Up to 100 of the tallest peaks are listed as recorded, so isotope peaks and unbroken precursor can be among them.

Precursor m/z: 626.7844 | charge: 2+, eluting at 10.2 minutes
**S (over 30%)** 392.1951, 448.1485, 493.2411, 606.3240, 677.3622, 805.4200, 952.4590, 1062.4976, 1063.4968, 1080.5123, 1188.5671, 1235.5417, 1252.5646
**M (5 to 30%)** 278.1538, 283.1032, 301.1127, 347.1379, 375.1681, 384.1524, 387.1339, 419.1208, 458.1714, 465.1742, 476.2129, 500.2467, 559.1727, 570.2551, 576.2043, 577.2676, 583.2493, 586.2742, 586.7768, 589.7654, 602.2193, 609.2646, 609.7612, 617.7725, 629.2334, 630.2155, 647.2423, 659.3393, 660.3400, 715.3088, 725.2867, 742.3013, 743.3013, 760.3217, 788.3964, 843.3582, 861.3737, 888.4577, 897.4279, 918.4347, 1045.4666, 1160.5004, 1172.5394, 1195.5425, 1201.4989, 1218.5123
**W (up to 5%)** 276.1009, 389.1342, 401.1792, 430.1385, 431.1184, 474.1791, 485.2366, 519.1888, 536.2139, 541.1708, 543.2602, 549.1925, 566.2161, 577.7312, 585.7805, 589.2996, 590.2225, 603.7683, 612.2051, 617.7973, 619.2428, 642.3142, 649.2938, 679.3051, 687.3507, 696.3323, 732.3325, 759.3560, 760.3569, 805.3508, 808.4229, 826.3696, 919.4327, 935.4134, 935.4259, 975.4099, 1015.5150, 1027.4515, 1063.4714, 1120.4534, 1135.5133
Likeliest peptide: GDQM[Oxidation]QALTNMK
Match confidence: 99%
Competing matches: none
Mods: oxidation on M4
Monoisotopic mass: 1251.5588 Da
Precursor mass error: -3.6 ppm
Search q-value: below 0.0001
Protein: Prepilin-type N-terminal cleavage/methylation domain-containing protein (Amuc_0394, B2UNC1)
Residues: 44-54
Taxon: Akkermansia muciniphila
Residues the ladder does not order: M10-K11
Fragment ions:
278.1538 → y2
392.1951 → y3
493.2411 → y4
606.3240 → y5
677.3622 → y6
805.4200 → y7
952.4590 → y8
1080.5123 → y9
1195.5425 → y10
301.1127 → b3
448.1485 → b4
576.2043 → b5
647.2423 → b6
760.3217 → b7
861.3737 → b8
975.4099 → b9
375.1681 → y3-17
476.2129 → y4-17
589.2996 → y5-17
788.3964 → y7-17
888.4577 → y8-64
935.4259 → y8-17
1062.4976 → y9-18
589.7654 → y10-17^2
283.1032 → b3-18
384.1524 → b4-64
430.1385 → b4-18
431.1184 → b4-17
559.1727 → b5-17
629.2334 → b6-18
630.2155 → b6-17
696.3323 → b7-64
843.3582 → b8-18
732.3325 → a7
617.7725 → prec-18^2
1252.5646 → prec
276.1009 → int QM[Oxidation]
347.1379 → int M[Oxidation]QA
1063.4968 → y9-18 M+1

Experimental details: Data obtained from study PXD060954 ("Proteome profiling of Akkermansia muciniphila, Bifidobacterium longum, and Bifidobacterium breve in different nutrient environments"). Species sampled: Akkermansia muciniphila ATCC BAA-835. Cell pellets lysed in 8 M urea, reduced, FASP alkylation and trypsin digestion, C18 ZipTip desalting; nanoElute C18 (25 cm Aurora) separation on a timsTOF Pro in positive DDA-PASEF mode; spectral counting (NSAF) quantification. Conditions of this sample: strain: ATCC BAA-835; treatment: monoculture; medium: BHI base medium; material: cell pellet; time: 24 h. Cleaved with trypsin. The mass spectrometer was timsTOF Pro.